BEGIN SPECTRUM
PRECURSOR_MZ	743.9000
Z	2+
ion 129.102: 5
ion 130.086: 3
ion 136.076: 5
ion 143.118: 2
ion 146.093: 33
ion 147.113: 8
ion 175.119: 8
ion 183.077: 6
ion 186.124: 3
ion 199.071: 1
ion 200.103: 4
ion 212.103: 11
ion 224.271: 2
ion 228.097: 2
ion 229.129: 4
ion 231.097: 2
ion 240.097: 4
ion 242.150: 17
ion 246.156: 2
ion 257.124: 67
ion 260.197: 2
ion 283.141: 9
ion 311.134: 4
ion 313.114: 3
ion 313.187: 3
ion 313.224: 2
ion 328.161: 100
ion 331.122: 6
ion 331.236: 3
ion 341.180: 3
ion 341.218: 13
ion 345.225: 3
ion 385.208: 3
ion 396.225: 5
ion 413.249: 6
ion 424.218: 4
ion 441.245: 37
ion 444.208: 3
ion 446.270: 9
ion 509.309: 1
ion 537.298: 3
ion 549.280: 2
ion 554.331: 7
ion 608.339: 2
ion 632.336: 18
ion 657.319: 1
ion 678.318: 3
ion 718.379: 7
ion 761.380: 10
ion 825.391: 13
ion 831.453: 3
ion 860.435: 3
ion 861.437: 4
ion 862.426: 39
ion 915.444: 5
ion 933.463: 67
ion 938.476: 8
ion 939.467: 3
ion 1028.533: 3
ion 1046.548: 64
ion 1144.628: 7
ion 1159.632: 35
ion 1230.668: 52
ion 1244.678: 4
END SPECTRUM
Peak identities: [(175.12, "y1"), (345.23, "y3"), (446.27, "y4"), (632.34, "y6"), (761.38, "y7"), (862.43, "y8"), (933.46, "y9"), (1046.55, "y10"), (1159.63, "y11"), (1230.67, "y12"), (257.12, "b2"), (328.16, "b3"), (441.25, "b4"), (554.33, "b5"), (915.44, "y9-H2O"), (1028.53, "y10-H2O"), (240.10, "b2-NH3"), (311.13, "b3-NH3"), (424.22, "b4-NH3"), (537.30, "b5-NH3"), (608.34, "b6-NH3"), (229.13, "a2"), (413.25, "a4"), (200.10, "int. QA"), (231.10, "int. TE"), (313.19, "int. QAL")]
Top hit: (+57.02)-AQALLATEGETGIR
Est. probability: 55%
Next best: none in contention
Measured neutral mass: 1485.785 Da

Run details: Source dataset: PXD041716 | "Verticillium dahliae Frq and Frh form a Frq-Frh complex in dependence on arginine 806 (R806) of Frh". The biological material was derived from Verticillium dahliae JR2. Sample details: strain: JR2; material: mycelium; medium: simulated xylem medium; time: 2 days; extract: GFP pull-down eluate. Protease for the digest: trypsin. Acquired on Q Exactive HF. These are deconvoluted peaks, so an ion of higher charge, the precursor included, can appear at its 1+ m/z.